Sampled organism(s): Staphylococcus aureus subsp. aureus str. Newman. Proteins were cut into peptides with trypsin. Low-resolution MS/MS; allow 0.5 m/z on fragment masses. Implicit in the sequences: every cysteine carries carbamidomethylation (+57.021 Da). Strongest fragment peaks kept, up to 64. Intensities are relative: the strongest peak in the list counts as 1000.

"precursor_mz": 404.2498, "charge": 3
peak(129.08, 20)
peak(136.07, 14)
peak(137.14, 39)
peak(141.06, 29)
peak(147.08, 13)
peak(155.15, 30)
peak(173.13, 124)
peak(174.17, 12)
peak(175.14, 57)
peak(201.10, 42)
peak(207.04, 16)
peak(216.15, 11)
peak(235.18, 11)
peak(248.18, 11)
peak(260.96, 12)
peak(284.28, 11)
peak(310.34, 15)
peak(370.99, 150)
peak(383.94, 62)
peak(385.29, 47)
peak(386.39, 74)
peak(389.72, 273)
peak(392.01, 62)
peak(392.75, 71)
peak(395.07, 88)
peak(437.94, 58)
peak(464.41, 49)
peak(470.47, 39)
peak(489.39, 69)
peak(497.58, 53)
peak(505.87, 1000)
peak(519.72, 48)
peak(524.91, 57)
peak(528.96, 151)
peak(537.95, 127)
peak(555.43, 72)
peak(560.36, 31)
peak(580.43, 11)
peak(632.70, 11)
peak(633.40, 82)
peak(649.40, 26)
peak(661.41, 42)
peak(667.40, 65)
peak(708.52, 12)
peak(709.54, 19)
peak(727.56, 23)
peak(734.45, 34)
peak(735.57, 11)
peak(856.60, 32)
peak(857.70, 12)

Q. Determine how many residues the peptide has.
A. 10 residues long.

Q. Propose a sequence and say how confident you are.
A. TVK[Label:13C(6)15N(2)]R[Label:13C(6)15N(4)]PEVVEK[Label:13C(6)15N(2)] (prob. 99%)

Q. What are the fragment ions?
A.
y1: 155.15
y7^2: 437.94
y8^2: 505.87
y9^2: 555.43
y9^3: 370.99
b2: 201.10
b9^2: 528.96
y1-18: 137.14
a2: 173.13